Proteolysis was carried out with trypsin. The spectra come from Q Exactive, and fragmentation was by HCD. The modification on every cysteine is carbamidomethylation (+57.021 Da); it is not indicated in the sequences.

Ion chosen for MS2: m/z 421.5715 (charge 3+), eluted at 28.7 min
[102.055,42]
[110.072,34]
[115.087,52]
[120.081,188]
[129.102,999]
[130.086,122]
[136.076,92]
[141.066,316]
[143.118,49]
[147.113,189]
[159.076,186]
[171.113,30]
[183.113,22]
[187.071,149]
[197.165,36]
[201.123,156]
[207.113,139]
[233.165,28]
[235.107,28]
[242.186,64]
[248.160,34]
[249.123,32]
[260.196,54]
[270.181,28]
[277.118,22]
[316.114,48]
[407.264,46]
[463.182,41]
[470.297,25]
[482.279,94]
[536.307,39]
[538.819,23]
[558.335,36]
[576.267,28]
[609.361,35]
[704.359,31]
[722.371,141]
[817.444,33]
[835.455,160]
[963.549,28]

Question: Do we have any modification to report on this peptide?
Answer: No modification to report.

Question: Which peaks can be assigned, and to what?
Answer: 147.113 y1 +K, 260.196 y2 +I, 407.264 y3 +F, 536.307 y4 +E, 722.371 y6 +GE, 835.455 y7 +I, 963.549 y8 +K, 482.279 y8^2+, 538.819 y9^2+ +I, 187.071 b2 +AD, 129.102 y1-H2O, 130.086 y1-NH3, 242.186 y2-H2O, 704.359 y6-H2O, 817.444 y7-H2O, 159.076 a2, 316.114 internal GEE, 463.182 internal GEEF, 470.297 internal DIKI, 102.055 imm E, 120.081 imm F

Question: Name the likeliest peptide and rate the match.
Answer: ADIKIGEEFIK (confident)

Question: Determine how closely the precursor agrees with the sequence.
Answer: Referenced to the computed m/z of 421.5712, the error is +0.7 ppm.